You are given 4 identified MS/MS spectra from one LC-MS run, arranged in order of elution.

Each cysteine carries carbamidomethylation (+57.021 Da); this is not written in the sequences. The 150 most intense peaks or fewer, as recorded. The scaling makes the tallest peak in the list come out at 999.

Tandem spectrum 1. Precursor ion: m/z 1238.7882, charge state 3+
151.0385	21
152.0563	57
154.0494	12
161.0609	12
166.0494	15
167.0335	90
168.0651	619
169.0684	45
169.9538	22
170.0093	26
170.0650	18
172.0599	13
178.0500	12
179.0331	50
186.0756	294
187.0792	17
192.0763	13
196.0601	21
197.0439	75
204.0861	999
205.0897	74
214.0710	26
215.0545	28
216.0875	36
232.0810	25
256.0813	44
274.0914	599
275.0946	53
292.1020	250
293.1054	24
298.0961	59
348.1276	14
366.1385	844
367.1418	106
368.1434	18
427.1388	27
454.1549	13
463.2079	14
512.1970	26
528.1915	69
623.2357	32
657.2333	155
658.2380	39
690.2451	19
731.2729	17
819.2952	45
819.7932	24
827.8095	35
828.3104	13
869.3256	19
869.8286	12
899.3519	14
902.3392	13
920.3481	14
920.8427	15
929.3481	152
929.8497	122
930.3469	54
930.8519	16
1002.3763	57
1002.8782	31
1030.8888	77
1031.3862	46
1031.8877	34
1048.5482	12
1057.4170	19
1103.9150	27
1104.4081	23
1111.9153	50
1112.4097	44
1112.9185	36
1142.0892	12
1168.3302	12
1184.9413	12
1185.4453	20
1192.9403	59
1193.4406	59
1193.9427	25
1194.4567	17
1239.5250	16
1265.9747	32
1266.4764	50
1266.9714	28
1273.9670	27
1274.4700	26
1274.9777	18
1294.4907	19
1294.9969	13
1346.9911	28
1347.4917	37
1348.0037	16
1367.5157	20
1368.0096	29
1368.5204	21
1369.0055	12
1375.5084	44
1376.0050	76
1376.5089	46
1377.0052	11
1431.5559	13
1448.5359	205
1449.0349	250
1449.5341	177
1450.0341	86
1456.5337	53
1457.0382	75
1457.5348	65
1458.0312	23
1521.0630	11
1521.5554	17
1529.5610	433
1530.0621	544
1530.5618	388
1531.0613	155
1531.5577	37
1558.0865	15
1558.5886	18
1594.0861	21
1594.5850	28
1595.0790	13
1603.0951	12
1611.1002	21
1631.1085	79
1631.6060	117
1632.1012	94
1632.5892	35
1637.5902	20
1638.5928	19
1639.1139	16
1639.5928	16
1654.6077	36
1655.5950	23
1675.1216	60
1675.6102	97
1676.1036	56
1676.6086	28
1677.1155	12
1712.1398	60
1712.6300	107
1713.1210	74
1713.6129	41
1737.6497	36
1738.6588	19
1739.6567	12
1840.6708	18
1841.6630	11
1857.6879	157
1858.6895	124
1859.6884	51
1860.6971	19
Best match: CHEGN(+2059.73)GTFECGACR
Certainty: fairly high, 90%
Share of listed intensity explained: 53%
Peak labels: 168.0651 [HexNAc-2H2O oxonium]; 169.0684 [HexNAc-2H2O oxonium 13C]; 186.0756 [HexNAc-H2O oxonium]; 187.0792 [HexNAc-H2O oxonium 13C]; 204.0861 [HexNAc oxonium]; 205.0897 [HexNAc oxonium 13C]; 214.0710 [b3^2]; 274.0914 [NeuAc-H2O oxonium]; 275.0946 [NeuAc-H2O oxonium 13C]; 292.1020 [NeuAc oxonium]; 293.1054 [NeuAc oxonium 13C]; 298.0961 [b2]; 366.1385 [HexHexNAc oxonium]; 367.1418 [HexHexNAc oxonium 13C]; 368.1434 [HexHexNAc oxonium 13C2]; 427.1388 [b3]; 463.2079 [y4]; 512.1970 [HexHexNAcFuc oxonium]; 528.1915 [Hex2HexNAc oxonium]; 623.2357 [y5]; 657.2333 [HexHexNAcNeuAc oxonium]; 658.2380 [HexHexNAcNeuAc oxonium 13C]; 827.8095 [Y0^2]; 828.3104 [Y0^2 13C]; 899.3519 [y7]; 929.3481 [Y1^2]; 929.8497 [Y1^2 13C]; 930.3469 [Y1^2 13C2]; 930.8519 [Y1^2 13C3]; 1002.3763 [Y1+Fuc^2]; 1002.8782 [Y1+Fuc^2 13C]; 1030.8888 [Y2^2]; 1031.3862 [Y2^2 13C]; 1031.8877 [Y2^2 13C2]; 1057.4170 [y9]; 1103.9150 [Y2+Fuc^2]; 1104.4081 [Y2+Fuc^2 13C]; 1111.9153 [Y3^2]; 1112.4097 [Y3^2 13C]; 1112.9185 [Y3^2 13C2]; 1192.9403 [Y4^2]; 1193.4406 [Y4^2 13C]; 1193.9427 [Y4^2 13C2]; 1273.9670 [Y5^2]; 1274.4700 [Y5^2 13C]; 1274.9777 [Y5^2 13C2]; 1654.6077 [Y0]; 1857.6879 [Y1]; 1858.6895 [Y1 13C]; 1859.6884 [Y1 13C2]; 1860.6971 [Y1 13C3]

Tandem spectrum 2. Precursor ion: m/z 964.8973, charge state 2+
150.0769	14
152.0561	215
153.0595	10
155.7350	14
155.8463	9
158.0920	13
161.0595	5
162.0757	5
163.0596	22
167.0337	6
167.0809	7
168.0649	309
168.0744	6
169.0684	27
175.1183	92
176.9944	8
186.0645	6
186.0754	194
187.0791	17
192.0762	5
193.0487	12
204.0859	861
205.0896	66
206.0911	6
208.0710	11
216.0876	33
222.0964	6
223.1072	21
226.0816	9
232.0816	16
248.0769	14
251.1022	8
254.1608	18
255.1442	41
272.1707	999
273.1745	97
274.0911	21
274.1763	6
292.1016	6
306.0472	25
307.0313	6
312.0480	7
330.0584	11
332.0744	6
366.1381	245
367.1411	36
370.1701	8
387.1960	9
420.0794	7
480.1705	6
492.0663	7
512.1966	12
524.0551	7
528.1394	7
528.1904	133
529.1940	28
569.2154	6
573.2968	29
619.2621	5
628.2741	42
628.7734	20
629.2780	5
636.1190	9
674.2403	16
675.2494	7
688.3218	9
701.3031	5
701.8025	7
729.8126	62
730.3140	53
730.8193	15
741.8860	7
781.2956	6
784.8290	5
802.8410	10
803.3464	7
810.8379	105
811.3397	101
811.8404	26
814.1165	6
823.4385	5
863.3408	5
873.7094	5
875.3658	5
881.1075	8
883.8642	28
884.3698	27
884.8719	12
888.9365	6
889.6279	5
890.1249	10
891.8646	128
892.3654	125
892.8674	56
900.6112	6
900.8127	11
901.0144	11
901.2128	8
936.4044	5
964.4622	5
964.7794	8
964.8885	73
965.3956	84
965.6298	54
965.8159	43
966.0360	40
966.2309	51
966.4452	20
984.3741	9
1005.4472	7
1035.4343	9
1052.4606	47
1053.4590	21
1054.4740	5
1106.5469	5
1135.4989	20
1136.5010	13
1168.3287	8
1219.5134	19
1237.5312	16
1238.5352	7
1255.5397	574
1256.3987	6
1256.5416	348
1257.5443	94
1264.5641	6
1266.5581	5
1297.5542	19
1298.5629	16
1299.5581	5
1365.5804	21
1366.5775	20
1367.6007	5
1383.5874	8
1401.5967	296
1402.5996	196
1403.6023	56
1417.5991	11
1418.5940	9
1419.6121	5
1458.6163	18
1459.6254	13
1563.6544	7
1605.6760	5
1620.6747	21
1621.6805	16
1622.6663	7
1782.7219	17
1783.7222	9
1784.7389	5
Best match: SYN(+876.32)DSVDPR
Certainty: fairly high, 90%
Share of listed intensity explained: 79%
Peak labels: 158.0920 [y1-NH3]; 168.0649 [HexNAc-2H2O oxonium]; 169.0684 [HexNAc-2H2O oxonium 13C]; 175.1183 [y1]; 186.0754 [HexNAc-H2O oxonium]; 187.0791 [HexNAc-H2O oxonium 13C]; 204.0859 [HexNAc oxonium]; 205.0896 [HexNAc oxonium 13C]; 206.0911 [HexNAc oxonium 13C2]; 223.1072 [a2]; 254.1608 [y2-H2O]; 255.1442 [y2-NH3]; 272.1707 [y2]; 273.1745 [y2 13C]; 274.1763 [y2 13C2]; 366.1381 [HexHexNAc oxonium]; 367.1411 [HexHexNAc oxonium 13C]; 480.1705 [int(YNDS)]; 512.1966 [HexHexNAcFuc oxonium]; 528.1904 [Hex2HexNAc oxonium]; 529.1940 [Hex2HexNAc oxonium 13C]; 573.2968 [y5]; 628.2741 [Y1^2]; 628.7734 [Y1^2 13C]; 629.2780 [Y1^2 13C2]; 729.8126 [Y2^2]; 730.3140 [Y2^2 13C]; 730.8193 [Y2^2 13C2]; 810.8379 [Y3^2]; 811.3397 [Y3^2 13C]; 811.8404 [Y3^2 13C2]; 891.8646 [Y4^2]; 892.3654 [Y4^2 13C]; 892.8674 [Y4^2 13C2]; 1052.4606 [Y0]; 1053.4590 [Y0 13C]; 1255.5397 [Y1]; 1256.5416 [Y1 13C]; 1257.5443 [Y1 13C2]; 1401.5967 [Y1+Fuc]; 1402.5996 [Y1+Fuc 13C]; 1403.6023 [Y1+Fuc 13C2]; 1458.6163 [Y2]; 1459.6254 [Y2 13C]; 1620.6747 [Y3]; 1621.6805 [Y3 13C]; 1782.7219 [Y4]; 1783.7222 [Y4 13C]; 1784.7389 [Y4 13C2]

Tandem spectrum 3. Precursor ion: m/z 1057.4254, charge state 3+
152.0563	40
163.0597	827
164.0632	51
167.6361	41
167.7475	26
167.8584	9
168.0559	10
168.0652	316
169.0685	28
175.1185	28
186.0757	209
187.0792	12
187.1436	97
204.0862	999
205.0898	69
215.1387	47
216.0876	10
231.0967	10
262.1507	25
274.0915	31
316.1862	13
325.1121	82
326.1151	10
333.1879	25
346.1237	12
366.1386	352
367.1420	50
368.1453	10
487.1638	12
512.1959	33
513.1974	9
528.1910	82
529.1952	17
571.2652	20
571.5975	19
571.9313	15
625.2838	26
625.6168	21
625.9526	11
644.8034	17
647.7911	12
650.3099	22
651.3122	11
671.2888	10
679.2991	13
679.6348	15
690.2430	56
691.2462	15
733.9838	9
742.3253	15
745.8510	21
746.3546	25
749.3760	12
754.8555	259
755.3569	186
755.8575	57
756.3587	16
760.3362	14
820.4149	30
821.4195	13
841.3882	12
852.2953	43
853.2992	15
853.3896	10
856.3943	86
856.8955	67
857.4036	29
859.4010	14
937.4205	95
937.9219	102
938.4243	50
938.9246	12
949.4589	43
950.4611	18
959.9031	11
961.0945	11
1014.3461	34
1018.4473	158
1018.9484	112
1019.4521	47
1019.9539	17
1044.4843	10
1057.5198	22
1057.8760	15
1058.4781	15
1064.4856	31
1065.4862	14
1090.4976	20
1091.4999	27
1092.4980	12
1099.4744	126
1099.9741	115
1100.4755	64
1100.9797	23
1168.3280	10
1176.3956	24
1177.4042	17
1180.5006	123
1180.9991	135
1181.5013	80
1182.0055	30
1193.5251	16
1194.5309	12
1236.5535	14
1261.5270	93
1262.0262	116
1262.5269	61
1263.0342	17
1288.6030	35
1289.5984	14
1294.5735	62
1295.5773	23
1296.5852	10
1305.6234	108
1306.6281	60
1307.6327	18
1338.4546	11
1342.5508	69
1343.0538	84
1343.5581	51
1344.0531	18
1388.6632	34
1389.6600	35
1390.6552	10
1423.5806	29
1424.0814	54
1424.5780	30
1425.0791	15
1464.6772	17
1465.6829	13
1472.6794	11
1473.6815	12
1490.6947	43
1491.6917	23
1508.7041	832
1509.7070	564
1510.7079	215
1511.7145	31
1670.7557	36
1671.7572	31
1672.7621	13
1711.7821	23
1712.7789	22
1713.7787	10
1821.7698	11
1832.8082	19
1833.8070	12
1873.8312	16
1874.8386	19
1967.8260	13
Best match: TLTEDEAVNASR with an N-glycan of about 1865 Da, composition not settled
Certainty: fairly high, 90%
Peak labels: 168.0652 [HexNAc-2H2O oxonium]; 169.0685 [HexNAc-2H2O oxonium 13C]; 175.1185 [y1]; 186.0757 [HexNAc-H2O oxonium]; 187.0792 [HexNAc-H2O oxonium 13C]; 187.1436 [a2]; 204.0862 [HexNAc oxonium]; 205.0898 [HexNAc oxonium 13C]; 215.1387 [b2]; 231.0967 [int(TE)]; 262.1507 [y2]; 316.1862 [b3]; 333.1879 [y3]; 346.1237 [int(TED)]; 366.1386 [HexHexNAc oxonium]; 367.1420 [HexHexNAc oxonium 13C]; 368.1453 [HexHexNAc oxonium 13C2]; 528.1910 [Hex2HexNAc oxonium]; 529.1952 [Hex2HexNAc oxonium 13C]; 571.2652 [Y2^3]; 571.5975 [Y2^3 13C]; 571.9313 [Y2^3 13C2]; 625.2838 [Y3^3]; 625.6168 [Y3^3 13C]; 625.9526 [Y3^3 13C2]; 671.2888 [b6-H2O]; 679.2991 [Y4^3]; 679.6348 [Y4^3 13C]; 742.3253 [b7-H2O]; 754.8555 [Y1^2]; 755.3569 [Y1^2 13C]; 755.8575 [Y1^2 13C2]; 756.3587 [Y1^2 13C3]; 760.3362 [b7]; 841.3882 [b8-H2O]; 856.3943 [Y2^2]; 856.8955 [Y2^2 13C]; 857.4036 [Y2^2 13C2]; 859.4010 [b8]; 937.4205 [Y3^2]; 937.9219 [Y3^2 13C]; 938.4243 [Y3^2 13C2]; 938.9246 [Y3^2 13C3]; 1018.4473 [Y4^2]; 1018.9484 [Y4^2 13C]; 1019.4521 [Y4^2 13C2]; 1019.9539 [Y4^2 13C3]; 1091.4999 [y10]; 1092.4980 [y10 13C]; 1099.4744 [Y5^2]; 1099.9741 [Y5^2 13C]; 1100.4755 [Y5^2 13C2]; 1100.9797 [Y5^2 13C3]; 1305.6234 [Y0]; 1306.6281 [Y0 13C]; 1307.6327 [Y0 13C2]; 1508.7041 [Y1]; 1509.7070 [Y1 13C]; 1510.7079 [Y1 13C2]; 1511.7145 [Y1 13C3]; 1711.7821 [Y2]; 1712.7789 [Y2 13C]; 1713.7787 [Y2 13C2]; 1873.8312 [Y3]; 1874.8386 [Y3 13C]

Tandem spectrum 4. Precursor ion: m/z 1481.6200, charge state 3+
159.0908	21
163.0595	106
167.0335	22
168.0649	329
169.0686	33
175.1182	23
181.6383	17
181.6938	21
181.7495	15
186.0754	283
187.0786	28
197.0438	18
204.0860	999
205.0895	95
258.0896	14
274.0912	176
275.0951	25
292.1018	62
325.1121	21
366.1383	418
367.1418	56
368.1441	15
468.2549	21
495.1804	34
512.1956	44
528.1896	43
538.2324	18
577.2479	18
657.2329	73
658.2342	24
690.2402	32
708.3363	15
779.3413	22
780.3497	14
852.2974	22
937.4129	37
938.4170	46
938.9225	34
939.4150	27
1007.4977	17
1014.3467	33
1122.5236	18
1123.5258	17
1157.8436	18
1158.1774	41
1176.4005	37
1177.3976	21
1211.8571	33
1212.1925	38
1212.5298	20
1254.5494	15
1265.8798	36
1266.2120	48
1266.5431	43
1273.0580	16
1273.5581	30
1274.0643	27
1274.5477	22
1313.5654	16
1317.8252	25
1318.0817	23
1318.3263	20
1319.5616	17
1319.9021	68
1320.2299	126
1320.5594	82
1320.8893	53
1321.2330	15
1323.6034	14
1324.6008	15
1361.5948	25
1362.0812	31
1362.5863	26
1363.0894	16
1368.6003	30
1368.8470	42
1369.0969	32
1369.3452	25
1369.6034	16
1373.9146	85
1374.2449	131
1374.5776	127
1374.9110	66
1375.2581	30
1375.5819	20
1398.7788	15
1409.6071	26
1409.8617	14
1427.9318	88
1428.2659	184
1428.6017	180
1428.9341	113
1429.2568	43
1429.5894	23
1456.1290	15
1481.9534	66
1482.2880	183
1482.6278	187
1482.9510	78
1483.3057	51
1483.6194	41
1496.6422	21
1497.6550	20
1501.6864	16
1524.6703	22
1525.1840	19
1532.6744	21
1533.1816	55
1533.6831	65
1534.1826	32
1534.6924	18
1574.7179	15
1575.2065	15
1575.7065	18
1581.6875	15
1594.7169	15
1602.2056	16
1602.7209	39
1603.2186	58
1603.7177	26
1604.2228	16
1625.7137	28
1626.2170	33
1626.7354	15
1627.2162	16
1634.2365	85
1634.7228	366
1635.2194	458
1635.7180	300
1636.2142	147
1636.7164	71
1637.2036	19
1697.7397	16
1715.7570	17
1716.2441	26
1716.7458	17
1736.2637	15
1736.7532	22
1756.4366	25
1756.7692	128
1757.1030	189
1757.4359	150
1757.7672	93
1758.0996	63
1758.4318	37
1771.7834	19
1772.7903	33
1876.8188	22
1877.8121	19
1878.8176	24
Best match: M(+15.99)KFDGLWIDMNEPSSFVNGTTTNQCR with an N-glycan of about 1378 Da, composition not settled
Certainty: fairly high, 90%
Peak labels: 159.0908 [imm. W]; 168.0649 [HexNAc-2H2O oxonium]; 169.0686 [HexNAc-2H2O oxonium 13C]; 175.1182 [y1]; 186.0754 [HexNAc-H2O oxonium]; 187.0786 [HexNAc-H2O oxonium 13C]; 204.0860 [HexNAc oxonium]; 205.0895 [HexNAc oxonium 13C]; 366.1383 [HexHexNAc oxonium]; 367.1418 [HexHexNAc oxonium 13C]; 368.1441 [HexHexNAc oxonium 13C2]; 528.1896 [Hex2HexNAc oxonium]; 538.2324 [b4]; 577.2479 [y4]; 708.3363 [b6]; 779.3413 [y6]; 780.3497 [y6 13C]; 937.4129 [y8]; 1007.4977 [b8]; 1122.5236 [b9]; 1123.5258 [b9 13C]; 1319.5616 [Y5^3]; 1319.9021 [Y5^3 13C]; 1320.2299 [Y5^3 13C2]; 1320.5594 [Y5^3 13C3]; 1496.6422 [b12]; 1497.6550 [b12 13C]; 1532.6744 [Y0^2]; 1533.1816 [Y0^2 13C]; 1533.6831 [Y0^2 13C2]; 1534.1826 [Y0^2 13C3]; 1634.2365 [Y1^2]; 1697.7397 [y15]

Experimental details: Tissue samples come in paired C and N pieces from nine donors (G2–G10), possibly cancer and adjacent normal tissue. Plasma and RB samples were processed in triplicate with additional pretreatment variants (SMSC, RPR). Proteins were cut into peptides with trypsin. Fragmentation used: HCD.